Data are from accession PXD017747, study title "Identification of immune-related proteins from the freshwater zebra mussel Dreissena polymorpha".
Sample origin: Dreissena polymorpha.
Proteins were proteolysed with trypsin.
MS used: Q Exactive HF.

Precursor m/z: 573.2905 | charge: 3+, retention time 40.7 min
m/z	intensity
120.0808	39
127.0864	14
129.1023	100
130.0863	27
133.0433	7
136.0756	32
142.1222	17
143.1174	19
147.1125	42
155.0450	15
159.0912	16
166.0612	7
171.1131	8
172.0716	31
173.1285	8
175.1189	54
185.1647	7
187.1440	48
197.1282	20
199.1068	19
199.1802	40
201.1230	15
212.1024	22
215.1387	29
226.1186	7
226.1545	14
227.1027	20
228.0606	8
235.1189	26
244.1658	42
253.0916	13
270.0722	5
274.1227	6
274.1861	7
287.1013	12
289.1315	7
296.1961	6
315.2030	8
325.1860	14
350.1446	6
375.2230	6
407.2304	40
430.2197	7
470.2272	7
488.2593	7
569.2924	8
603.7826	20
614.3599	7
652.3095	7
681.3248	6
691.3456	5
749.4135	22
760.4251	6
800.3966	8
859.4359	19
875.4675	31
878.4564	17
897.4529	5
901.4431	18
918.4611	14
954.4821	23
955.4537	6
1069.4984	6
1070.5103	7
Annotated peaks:
- y1 +K, 147.1125
- y2 +P, 244.1658
- y3 +A, 315.2030
- y7, 800.3966
- y8 +P, 897.4529
- y10 +DG, 1069.4984
- y11^2 +H, 603.7826
- y12^2 +P, 652.3095
- b2 +IT, 215.1387
- b6^2, 325.1860
- b9 +DGP, 918.4611
- y1-H2O, 129.1023
- y1-NH3, 130.0863
- y2-H2O, 226.1545
- b2-H2O, 197.1282
- a2, 187.1440
- p^2, 859.4359
- PHD internal, 350.1446
- y10 iso1, 1070.5103
Peptide: ITLSPHDGPPMEQAPK - firm, 99%
Monoisotopic mass: 1716.8505 Da
Precursor mass error: -0.5 ppm
Explained intensity: 38%
Cleavages seen: 9 of 15
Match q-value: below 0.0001
From protein: protein-tyrosine-phosphatase (DPMN_129970, A0A9D4JXX9)
Protein positions: 235-250
Organism: Dreissena polymorpha
Order not shown by the fragments: I1-T2, L3-S4, D7-G8, P10-Q13